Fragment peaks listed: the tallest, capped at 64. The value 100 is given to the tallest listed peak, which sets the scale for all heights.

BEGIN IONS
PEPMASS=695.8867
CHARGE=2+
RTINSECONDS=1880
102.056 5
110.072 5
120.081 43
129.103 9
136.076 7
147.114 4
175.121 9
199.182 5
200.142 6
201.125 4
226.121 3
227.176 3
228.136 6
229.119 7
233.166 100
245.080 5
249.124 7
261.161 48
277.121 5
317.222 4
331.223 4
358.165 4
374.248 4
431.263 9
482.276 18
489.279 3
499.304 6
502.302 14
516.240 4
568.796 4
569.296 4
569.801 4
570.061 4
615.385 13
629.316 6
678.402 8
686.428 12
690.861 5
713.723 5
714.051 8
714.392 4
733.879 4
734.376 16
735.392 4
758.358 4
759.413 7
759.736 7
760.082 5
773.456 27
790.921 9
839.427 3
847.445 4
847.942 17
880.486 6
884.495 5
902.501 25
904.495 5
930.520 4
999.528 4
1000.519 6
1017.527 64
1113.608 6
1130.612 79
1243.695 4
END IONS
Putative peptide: FIIDESALANGIK
Assignment confidence: 0.99
Modified residues: none
Monoisotopic mass: 1389.7504 Da
Error: +6.1 ppm
Share of listed intensity explained: 68%
Bond coverage: 11 of 12
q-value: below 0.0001
Source protein: N-acyl-L-amino acid amidohydrolase (DEACI_0801, A0A8S0X6S2)
Protein positions: 419-431
Stretches of unproven order: G11-I12
Labelled peaks:
mz,ion
233.166,a2
1130.612,y11
1017.527,y10
261.161,b2
120.081,imm(F)
773.456,y8
902.501,y9
502.302,y5
615.385,y6
686.428,y7
431.263,y4
129.103,y1-H2O
229.119,int ID
199.182,int II-CO
884.495,y9-H2O
245.080,int DE
102.056,imm(E)
317.222,y3
147.114,y1
358.165,int IDE
201.125,int ID-CO
999.528,y10-H2O
374.248,b3
1243.695,y12
489.279,b4
227.176,int II

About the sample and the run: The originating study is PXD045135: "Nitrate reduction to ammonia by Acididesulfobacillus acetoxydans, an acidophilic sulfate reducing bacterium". This one is from Acididesulfobacillus acetoxydans. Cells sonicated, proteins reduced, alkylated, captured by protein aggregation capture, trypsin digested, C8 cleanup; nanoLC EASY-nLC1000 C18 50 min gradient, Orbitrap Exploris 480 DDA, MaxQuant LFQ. Conditions of this sample: strain: DSM 29876; material: cells; medium: anoxic basal medium with glycerol and yeast extract; time: mid-exponential phase; treatment: nitrate as electron acceptor (20 mM nitrate). Proteolysis: trypsin. MS/MS on Orbitrap Exploris 480, fragmentation by HCD.